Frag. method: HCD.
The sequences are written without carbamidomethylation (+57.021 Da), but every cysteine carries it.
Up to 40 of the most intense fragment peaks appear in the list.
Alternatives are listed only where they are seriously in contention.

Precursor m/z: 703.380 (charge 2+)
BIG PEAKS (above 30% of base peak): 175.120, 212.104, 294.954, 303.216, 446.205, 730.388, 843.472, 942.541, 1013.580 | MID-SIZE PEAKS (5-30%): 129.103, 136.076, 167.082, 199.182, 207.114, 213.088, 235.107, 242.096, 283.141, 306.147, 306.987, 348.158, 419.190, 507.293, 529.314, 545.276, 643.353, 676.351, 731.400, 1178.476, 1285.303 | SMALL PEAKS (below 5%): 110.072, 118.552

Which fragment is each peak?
[(175.12, "y1 +R"), (303.22, "y2 +K"), (529.31, "y4 +PE"), (643.35, "y5 +N"), (730.39, "y6 +S"), (843.47, "y7 +L"), (942.54, "y8 +V"), (1013.58, "y9 +A"), (507.29, "y9++"), (212.10, "b3-H2O"), (446.21, "b5-H2O"), (545.28, "b6-H2O"), (207.11, "AY-CO internal"), (235.11, "AY internal"), (306.15, "AYA internal"), (136.08, "imm. Y")]

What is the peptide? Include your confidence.
1. GTAYAVLSNPEKR (0.99)

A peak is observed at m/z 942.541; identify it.
That's y8 at m/z 942.541, in other words the last 8 residues (VLSNPEKR), charge 1+.

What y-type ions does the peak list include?
y1, y2, y4, y5, y6, y7, y8 and y9.

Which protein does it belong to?
DnaJ homolog subfamily B member 12 (DNAJB12, Q9NXW2), residues 155 to 167.